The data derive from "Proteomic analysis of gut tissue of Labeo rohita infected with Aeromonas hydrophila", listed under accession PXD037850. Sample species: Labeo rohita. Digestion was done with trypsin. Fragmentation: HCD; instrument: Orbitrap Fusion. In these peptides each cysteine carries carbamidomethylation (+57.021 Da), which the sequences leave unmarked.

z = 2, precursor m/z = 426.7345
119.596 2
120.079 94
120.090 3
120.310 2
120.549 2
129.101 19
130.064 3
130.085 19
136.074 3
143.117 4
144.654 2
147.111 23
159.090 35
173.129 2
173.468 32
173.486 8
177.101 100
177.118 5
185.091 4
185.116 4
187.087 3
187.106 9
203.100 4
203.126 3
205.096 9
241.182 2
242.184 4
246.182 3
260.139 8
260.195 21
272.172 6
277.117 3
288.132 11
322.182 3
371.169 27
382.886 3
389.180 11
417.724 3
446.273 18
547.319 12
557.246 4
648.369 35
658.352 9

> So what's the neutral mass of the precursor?
(m/z − 1.00728) × 2 = 851.454 Da.

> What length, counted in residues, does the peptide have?
Number of residues: 7.

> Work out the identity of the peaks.
y1 +K 147.111; y2 +L 260.195; y3 +W 446.273; y4 +T 547.319; y5 +T 648.369; b2 +GF 205.096; y1-H2O 129.101; y1-NH3 130.085; y2-H2O 242.184; b2-H2O 187.087; b3-H2O 288.132; b4-H2O 389.180; a2 177.101; parent-H2O^2 417.724; internal TT-H2O 185.091; internal TT 203.100; immonium F 120.079; immonium W 159.090

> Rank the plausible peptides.
GFTTWLK (99%)

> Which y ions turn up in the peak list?
y1, y2, y3, y4 and y5.

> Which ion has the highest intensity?
Ion a2 is the peak at m/z 177.101: the first 2 residues (GF), charge 1+, minus CO.